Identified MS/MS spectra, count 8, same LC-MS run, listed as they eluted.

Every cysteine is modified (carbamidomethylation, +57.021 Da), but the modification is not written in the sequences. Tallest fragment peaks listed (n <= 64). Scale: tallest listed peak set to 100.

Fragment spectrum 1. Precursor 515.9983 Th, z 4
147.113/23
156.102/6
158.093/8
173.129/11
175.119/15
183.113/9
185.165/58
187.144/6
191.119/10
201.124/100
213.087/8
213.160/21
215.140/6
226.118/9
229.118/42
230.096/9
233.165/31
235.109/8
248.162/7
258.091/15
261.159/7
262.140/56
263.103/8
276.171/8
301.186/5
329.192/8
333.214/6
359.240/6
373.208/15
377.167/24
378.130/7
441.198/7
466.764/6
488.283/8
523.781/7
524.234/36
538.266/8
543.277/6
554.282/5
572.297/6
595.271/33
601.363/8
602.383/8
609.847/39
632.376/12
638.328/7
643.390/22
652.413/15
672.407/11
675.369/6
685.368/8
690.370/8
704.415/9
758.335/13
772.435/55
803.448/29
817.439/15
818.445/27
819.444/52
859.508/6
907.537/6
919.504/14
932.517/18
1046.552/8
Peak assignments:
147.113: y1
262.140: y2
377.167: y3
524.234: y4
595.271: y5
758.335: y6
229.118: b2
818.445: b7
1046.552: b9
523.781: b9++
201.124: a2
378.130: int. FDD
First choice: DIFKADKEVPCYAFDDK
Estimated confidence: 0.99
Next best: n/a
Modifications: only the fixed ones | Mass error: +3.9 ppm | From protein: Cation-independent mannose-6-phosphate receptor (Igf2r, Q07113) | Location: 159-175 | Observed mass: 2059.964 Da

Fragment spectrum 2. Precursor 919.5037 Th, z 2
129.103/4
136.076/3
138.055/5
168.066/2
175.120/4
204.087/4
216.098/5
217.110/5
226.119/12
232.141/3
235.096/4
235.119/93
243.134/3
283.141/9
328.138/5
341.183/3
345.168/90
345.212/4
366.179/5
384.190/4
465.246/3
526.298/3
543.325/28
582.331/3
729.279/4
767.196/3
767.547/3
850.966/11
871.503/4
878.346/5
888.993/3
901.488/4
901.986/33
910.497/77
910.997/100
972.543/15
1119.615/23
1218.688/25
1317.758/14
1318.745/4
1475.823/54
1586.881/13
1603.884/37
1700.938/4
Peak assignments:
175.120: y1
232.141: y2
543.325: y5
871.503: y8
972.543: y9
1119.615: y10
1218.688: y11
1317.758: y12
1475.823: y14
1603.884: y15
1700.938: y16
850.966: y16++
235.119: b2
526.298: y5-NH3
217.110: b2-H2O
345.168: b3-H2O
910.497: p-H2O++
910.997: p-NH3++
226.119: int. PQ
283.141: int. PQG
384.190: int. PQGT
First choice: HPQGTVVFTTQVPTLGR
Estimated confidence: 0.99
Next best: n/a
Modifications: none | Mass error: +4.5 ppm | From protein: Laminin subunit alpha-5 (Lama5, Q61001) | Location: 1287-1303 | Observed mass: 1836.993 Da

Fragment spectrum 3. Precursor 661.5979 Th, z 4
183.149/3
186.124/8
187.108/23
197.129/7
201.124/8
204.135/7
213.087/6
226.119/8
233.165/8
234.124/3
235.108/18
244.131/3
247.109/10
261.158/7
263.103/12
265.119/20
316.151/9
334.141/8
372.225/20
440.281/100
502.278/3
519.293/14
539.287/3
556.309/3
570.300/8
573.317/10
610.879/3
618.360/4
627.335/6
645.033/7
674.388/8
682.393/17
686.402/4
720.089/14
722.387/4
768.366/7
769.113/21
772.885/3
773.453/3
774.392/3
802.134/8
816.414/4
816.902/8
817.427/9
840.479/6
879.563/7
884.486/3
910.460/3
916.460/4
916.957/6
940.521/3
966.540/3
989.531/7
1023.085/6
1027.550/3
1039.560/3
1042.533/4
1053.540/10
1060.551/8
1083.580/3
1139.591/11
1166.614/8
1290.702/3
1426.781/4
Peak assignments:
204.135: y2
372.225: y4
519.293: y5
618.360: y6
1042.533: y10
1139.591: y11
570.300: y11++
1039.560: y19++
722.387: y20+++
187.108: b2
316.151: b3
186.124: y2-H2O
First choice: SVEYSTVVRPICLPDATHVFPAGK
Estimated confidence: 0.90
Next best: n/a
Modifications: only the fixed ones | Mass error: +3.7 ppm | From protein: Suppressor of tumorigenicity 14 protein homolog (St14, P56677) | Location: 720-743 | Observed mass: 2642.362 Da

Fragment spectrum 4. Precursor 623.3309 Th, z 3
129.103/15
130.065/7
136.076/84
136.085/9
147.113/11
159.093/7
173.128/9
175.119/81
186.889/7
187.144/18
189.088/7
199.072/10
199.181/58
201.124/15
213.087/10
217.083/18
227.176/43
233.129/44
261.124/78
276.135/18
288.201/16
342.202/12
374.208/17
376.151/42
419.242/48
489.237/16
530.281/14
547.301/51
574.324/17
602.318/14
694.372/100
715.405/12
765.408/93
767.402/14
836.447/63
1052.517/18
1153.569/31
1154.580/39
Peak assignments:
175.119: y1
288.201: y2
419.242: y3
547.301: y4
694.372: y5
765.408: y6
836.447: y7
1052.517: y9
1153.569: y10
227.176: b2
342.202: b3
602.318: b5
715.405: b6
530.281: y4-NH3
199.181: a2
574.324: a5
189.088: int. TS
199.072: int. SE-H2O
213.087: int. DP
217.083: int. SE
233.129: int. PY-CO
261.124: int. PY
276.135: int. FQ
374.208: int. PYI
376.151: int. DPY
489.237: int. LDPY
136.076: imm. Y
1154.580: y10 M+1
First choice: ILDPYITSEAAFQMLR
Estimated confidence: 0.99
Next best: n/a
Modifications: none | Mass error: +8.5 ppm | From protein: Type 2 lactosamine alpha-2,3-sialyltransferase (St3gal6, Q8VIB3) | Location: 228-243 | Observed mass: 1866.971 Da

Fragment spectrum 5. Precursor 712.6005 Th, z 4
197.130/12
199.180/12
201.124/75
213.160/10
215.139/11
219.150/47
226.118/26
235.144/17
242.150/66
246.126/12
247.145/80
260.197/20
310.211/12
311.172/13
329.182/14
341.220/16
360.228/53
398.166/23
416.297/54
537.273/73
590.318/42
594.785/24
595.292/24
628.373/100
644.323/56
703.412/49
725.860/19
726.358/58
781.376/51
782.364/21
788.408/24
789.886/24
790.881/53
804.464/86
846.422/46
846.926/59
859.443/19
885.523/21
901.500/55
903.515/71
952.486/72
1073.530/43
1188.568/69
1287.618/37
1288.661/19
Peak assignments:
416.297: y3
628.373: y5
788.408: y6
901.500: y7
1073.530: y9
537.273: y9++
1188.568: y10
594.785: y10++
1287.618: y11
644.323: y11++
725.860: y12++
789.886: y13++
846.422: y14++
398.166: b4
781.376: y13-NH3++
341.220: int. VLQ
595.292: y10++ M+1
846.926: y14++ M+1
First choice: DGPQWTDGVTVLQYVDGDLCPDKIR
Estimated confidence: 0.90
Next best: n/a
Modifications: only the fixed ones | Mass error: +6.5 ppm | From protein: Cation-independent mannose-6-phosphate receptor (Igf2r, Q07113) | Location: 1435-1459 | Observed mass: 2846.373 Da

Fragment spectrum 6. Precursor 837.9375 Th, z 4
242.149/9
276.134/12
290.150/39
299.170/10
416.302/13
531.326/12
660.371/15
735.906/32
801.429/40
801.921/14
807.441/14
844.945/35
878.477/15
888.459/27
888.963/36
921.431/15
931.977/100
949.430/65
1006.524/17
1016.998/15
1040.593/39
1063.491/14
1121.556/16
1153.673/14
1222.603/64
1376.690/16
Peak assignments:
416.302: y3
531.326: y4
660.371: y5
807.441: y6
878.477: y7
1006.524: y8
1121.556: y9
1222.603: y10
949.430: y17++
1040.593: b9
1153.673: b10
242.149: int. LQ
299.170: int. IAN
First choice: VKLQELESLIANLGTGDDMVTDQAFEDRLK
Estimated confidence: 0.90
Next best: n/a
Modifications: none | Mass error: +8.7 ppm | From protein: Laminin subunit gamma-1 (Lamc1, P02468) | Location: 1045-1074 | Observed mass: 3347.721 Da

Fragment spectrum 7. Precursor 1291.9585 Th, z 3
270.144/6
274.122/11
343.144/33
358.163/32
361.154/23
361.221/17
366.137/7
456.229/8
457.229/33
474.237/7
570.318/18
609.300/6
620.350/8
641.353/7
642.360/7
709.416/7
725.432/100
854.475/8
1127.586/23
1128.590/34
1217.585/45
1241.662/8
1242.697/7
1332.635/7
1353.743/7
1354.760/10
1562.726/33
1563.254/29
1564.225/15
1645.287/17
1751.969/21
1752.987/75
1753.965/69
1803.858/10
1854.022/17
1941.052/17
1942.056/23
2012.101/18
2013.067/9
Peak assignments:
620.350: y5
1217.585: y10
609.300: y10++
1332.635: y11
1803.858: y15
1562.726: y26++
274.122: b2
361.154: b3
474.237: b4
343.144: b3-H2O
456.229: b4-H2O
First choice: LCSIIYPEENEVTEFFVTLEKDPQQEDFLQGR
Estimated confidence: 0.90
Next best: n/a
Modifications: only the fixed ones | Mass error: +2.1 ppm | From protein: E3 ubiquitin-protein ligase UBR4 (Ubr4, A2AN08) | Location: 4332-4363 | Observed mass: 3872.854 Da

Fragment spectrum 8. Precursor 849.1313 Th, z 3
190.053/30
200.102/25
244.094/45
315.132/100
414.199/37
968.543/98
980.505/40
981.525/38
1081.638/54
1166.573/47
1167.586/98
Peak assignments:
980.505: y8
1166.573: y10
244.094: b2
315.132: b3
414.199: b4
968.543: b9
1081.638: b10
200.102: int. AQ
First choice: NEAVVKDVLLVAQGEMALEEFLK
Estimated confidence: 0.90
Next best: n/a
Modifications: none | Mass error: +8.3 ppm | From protein: Cytoplasmic dynein 1 heavy chain 1 (Dync1h1, Q9JHU4) | Location: 1440-1462 | Observed mass: 2544.372 Da

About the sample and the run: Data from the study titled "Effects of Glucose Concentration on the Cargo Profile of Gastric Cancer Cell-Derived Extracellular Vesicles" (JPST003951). Biological source: Mus musculus. Experimental condition: strain: GAN-KP gastric cancer cells; material: extracellular vesicles from conditioned medium. The enzyme used for digestion was trypsin. Measurements were performed with Q Exactive as the instrument.